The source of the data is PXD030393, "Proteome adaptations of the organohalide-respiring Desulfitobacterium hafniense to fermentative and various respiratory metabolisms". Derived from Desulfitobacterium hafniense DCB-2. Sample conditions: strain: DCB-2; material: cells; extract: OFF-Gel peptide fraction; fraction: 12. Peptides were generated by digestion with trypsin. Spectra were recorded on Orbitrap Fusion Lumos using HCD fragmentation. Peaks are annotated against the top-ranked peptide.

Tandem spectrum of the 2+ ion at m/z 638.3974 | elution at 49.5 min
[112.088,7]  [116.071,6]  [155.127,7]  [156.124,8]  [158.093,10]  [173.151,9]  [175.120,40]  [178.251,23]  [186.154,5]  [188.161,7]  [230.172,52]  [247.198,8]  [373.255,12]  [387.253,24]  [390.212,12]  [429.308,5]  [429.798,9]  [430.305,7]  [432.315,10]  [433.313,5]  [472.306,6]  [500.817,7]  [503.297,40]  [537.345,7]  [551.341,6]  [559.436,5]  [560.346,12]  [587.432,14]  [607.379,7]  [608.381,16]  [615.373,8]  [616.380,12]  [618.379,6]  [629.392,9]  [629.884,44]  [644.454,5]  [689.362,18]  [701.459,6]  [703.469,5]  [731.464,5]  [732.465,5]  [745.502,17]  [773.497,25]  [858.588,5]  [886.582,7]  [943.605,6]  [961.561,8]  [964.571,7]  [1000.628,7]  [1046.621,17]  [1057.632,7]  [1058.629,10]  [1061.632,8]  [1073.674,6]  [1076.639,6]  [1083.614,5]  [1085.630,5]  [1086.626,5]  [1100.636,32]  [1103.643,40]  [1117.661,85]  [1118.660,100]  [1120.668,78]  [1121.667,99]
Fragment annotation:
175.120 → y1 +R
390.212 → y4 +GGT
503.297 → y5 +I
689.362 → y7 +GE
587.432 → b1 +[+229.1629]-K[+229.1629]
644.454 → b2 +G
773.497 → b3 +E
886.582 → b4 +I
943.605 → b5 +G
472.306 → b5^2
1000.628 → b6 +G
500.817 → b6^2
551.341 → b7^2 +T
158.093 → y1-17
559.436 → a1
745.502 → a3
858.588 → a4
629.392 → prec-18^2
629.884 → prec-17^2
112.088 → R-17 immonium
230.172 → tag ion
Leading candidate: [+229.1629]-K[+229.1629]GEIGGTR [99%]
Monoisotopic mass: 1274.7712 Da; Mass error: +7.1 ppm; Bonds covered: 7 of 7; Protein: SMC domain protein (Dhaf_0103, B8FY67); Position in protein: 387-394; Stretches of unproven order: none